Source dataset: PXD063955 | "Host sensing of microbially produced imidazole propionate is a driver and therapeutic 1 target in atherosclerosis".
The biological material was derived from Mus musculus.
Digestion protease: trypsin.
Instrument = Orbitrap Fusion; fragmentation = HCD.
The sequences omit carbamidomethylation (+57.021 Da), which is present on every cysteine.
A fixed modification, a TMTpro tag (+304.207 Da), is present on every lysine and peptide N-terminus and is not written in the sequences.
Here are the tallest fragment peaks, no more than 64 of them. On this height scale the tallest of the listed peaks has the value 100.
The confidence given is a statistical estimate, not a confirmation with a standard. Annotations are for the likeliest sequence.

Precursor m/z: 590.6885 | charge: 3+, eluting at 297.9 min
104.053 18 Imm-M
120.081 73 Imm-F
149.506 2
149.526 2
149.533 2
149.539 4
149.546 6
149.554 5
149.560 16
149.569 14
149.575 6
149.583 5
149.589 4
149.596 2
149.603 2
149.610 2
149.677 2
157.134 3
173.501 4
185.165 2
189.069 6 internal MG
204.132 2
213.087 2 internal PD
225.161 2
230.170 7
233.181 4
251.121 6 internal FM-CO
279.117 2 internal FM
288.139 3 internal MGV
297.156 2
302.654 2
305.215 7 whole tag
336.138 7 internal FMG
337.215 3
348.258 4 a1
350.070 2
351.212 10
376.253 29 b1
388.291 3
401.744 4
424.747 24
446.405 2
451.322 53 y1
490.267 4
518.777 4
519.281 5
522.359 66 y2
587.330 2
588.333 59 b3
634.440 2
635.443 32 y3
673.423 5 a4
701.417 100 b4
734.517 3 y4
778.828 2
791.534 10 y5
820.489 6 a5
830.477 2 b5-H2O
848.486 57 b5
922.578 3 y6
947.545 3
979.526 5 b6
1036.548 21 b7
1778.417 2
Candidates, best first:
  APDIFMGVLAK | 0.99
PTMs: only the fixed ones
Chemical formula: C70[13C]14H138N14[15N]4O20S
Monoisotopic mass: 1769.0407 Da
Backbone bonds with an ion: 9 of 10
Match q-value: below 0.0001
Taxon: Mus musculus